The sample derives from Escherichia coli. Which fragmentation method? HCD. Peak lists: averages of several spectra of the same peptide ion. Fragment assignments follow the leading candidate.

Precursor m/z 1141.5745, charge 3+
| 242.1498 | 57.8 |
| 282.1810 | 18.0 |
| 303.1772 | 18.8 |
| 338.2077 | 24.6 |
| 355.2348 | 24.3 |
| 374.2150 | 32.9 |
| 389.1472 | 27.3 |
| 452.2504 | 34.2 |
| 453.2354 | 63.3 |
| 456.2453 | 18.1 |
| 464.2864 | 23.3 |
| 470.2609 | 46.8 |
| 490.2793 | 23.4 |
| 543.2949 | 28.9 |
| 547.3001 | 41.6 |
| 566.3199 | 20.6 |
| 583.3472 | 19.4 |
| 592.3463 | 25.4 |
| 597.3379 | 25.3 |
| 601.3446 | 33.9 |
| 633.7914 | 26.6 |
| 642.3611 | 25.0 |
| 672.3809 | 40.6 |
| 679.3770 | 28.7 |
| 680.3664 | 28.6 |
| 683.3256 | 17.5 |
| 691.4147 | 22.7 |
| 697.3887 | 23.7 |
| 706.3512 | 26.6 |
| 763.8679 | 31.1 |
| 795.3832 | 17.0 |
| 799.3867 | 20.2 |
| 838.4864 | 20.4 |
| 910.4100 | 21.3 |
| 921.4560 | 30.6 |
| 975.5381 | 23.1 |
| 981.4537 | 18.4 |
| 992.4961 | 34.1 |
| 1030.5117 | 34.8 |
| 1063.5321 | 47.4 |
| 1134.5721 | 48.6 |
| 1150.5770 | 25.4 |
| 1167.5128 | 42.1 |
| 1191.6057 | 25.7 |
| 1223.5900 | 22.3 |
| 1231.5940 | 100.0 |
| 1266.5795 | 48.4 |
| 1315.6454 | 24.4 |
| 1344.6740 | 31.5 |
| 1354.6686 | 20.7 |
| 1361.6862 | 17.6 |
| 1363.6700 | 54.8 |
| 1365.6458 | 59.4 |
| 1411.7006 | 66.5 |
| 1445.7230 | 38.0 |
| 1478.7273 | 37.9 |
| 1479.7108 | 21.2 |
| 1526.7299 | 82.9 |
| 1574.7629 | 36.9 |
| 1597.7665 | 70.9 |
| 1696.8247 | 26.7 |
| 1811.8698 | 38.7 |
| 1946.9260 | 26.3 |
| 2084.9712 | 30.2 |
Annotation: 464.2864 -> y4+ | 592.3463 -> y5+ | 691.4147 -> y6+ | 838.4864 -> y7+ | 975.5381 -> y8+ | 1191.6057 -> y10+ | 1354.6686 -> y11+ | 1411.7006 -> y12+ | 706.3512 -> y12++ | 1526.7299 -> y13+ | 763.8679 -> y13++ | 1597.7665 -> y14+ | 799.3867 -> y14++ | 1696.8247 -> y15+ | 1811.8698 -> y16+ | 2084.9712 -> y18+ | 1363.6700 -> y24++ | 242.1498 -> b2+ | 355.2348 -> b3+ | 470.2609 -> b4+ | 583.3472 -> b5+ | 697.3887 -> b6+ | 338.2077 -> b3-NH3+ | 452.2504 -> b4-H2O+ | 453.2354 -> b4-NH3+ | 566.3199 -> b5-NH3+ | 679.3770 -> b6-H2O+ | 680.3664 -> b6-NH3+ | 282.1810 -> internal PAL | 389.1472 -> internal C[+57.0215]ID | 456.2453 -> internal LDLN | 543.2949 -> internal PALNF | 642.3611 -> internal PALNFV
Putative peptide: QILDLNPALNFVC[+57.0215]IDVAN[+0.9840]GYSEHFVQFVAK - 0.99
Organism: Escherichia coli | Order taken from the database: Q1-I2, P7-V12, C13-I14, S21-E22, F27-K30